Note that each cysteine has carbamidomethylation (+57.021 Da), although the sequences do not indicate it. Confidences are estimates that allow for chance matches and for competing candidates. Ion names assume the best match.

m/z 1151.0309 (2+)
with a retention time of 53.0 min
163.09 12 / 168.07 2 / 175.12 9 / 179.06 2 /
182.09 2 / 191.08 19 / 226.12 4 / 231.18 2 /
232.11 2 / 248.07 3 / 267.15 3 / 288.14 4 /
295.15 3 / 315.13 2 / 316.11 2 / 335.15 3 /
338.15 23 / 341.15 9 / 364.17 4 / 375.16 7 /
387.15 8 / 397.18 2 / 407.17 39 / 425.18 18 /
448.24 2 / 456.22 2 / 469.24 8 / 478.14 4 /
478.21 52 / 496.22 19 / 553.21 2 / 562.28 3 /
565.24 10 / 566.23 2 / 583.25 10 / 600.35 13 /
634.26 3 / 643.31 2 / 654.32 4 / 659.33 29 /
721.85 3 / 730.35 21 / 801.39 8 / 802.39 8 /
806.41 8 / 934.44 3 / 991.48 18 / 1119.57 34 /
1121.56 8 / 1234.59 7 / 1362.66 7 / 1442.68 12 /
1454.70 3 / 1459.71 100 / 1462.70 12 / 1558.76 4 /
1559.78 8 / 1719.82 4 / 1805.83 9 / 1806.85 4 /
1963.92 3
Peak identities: 175.12 (y_1+ +R), 335.15 (y_2+ +C), 448.24 (y_3+ +L), 562.28 (y_4+ +N), 659.33 (y_5+ +P), 806.41 (y_6+ +F), 934.44 (y_7+ +Q), 991.48 (y_8+ +G), 1119.57 (y_9+ +K), 1234.59 (y_10+ +D), 1362.66 (y_12+ +GA), 1459.71 (y_13+ +P), 730.35 (y_13++), 1558.76 (y_14+ +V), 1805.83 (y_16+ +SC), 1963.92 (y_18+ +SA), 191.08 (b_1+ +(+43.01)-F), 338.15 (b_2+ +F), 425.18 (b_3+ +S), 496.22 (b_4+ +A), 583.25 (b_5+ +S), 1442.68 (y_13-NH3+), 721.85 (y_13-NH3++), 407.17 (b_3-H2O+), 478.21 (b_4-H2O+), 565.24 (b_5-H2O+), 163.09 (a_1+), 397.18 (a_3+), 226.12 (internal-PGA), 248.07 (internal-SC), 341.15 (internal-PGAD), 469.24 (internal-PGADK)
Call: (+43.01)-FFSASCVPGADKGQFPNLCR 0.99
Formula: C100H149N29O30S2; Theoretical neutral mass: 2300.0467 Da; Matched intensity: 79%; Source protein: Lactotransferrin (LTF, P02788); Observed mass: 2300.047 Da

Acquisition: Sample from Homo sapiens. Conditions of this sample: material: lung tissue; clinical group: lung squamous cell carcinoma tumor; method: label-free LC-MS/MS, Q Exactive, basic reversed-phase fractionation; fraction: bRPLC fraction 12. Proteolytic enzyme: trypsin. Ion dissociation was performed by HCD.